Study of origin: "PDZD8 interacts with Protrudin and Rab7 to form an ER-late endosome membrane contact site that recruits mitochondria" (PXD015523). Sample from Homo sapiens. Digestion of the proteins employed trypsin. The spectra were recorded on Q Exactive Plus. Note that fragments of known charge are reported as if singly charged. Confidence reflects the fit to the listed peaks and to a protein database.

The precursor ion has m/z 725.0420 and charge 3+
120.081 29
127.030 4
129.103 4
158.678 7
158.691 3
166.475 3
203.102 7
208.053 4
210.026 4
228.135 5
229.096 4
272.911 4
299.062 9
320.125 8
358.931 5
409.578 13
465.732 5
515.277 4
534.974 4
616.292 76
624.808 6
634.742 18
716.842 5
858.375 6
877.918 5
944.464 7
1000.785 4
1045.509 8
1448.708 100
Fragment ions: {"y5": 616.292, "y8 +NTI": 944.464, "y9 +T": 1045.509, "b2 +IN": 228.135, "y1-H2O": 129.103, "Imm-F": 120.081}
Best hit: INNAAFEAVVVTNTIPQEDK (0.60); alternatively anything else (0.40)
Neutral mass: 2172.104 Da